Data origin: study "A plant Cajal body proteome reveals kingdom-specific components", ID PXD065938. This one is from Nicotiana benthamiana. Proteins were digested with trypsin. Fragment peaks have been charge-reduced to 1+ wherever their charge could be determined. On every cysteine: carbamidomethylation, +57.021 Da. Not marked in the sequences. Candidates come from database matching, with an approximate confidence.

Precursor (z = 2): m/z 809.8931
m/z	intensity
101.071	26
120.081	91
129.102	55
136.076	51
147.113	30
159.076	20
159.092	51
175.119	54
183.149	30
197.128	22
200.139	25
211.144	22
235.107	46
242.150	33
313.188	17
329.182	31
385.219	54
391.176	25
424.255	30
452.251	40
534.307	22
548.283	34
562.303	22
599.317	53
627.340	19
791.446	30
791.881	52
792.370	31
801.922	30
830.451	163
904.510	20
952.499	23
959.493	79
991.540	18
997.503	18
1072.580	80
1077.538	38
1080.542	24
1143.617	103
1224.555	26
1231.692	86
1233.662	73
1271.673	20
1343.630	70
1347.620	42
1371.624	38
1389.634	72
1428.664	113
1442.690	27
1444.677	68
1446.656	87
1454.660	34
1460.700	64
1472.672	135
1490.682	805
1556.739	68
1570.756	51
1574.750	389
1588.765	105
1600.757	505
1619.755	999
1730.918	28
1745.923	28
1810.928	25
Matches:
  SALGLSEGGPLFGFTK and a calcium ion in place of two protons (+37.947 Da), position not fixed by the fragments 0.40
Precursor neutral mass: 1617.772 Da
Fragment assignments: 1472.67 [b15+]; 120.08 [imm F]; 1343.63 [a14+]; 1444.68 [a15+]; 1460.70 [y14+]; 129.10 [y1-H2O+]; 599.32 [y5+]; 1347.62 [y13+]; 452.25 [y4+]; 1371.62 [b14+]; 1454.66 [b15-H2O+]; 329.18 [b4+]; 424.26 [b5-H2O+]; 147.11 [y1+]; 791.45 [y7-H2O+]; 1442.69 [y14-H2O+]; 1224.56 [b13+]; 159.08 [b2+]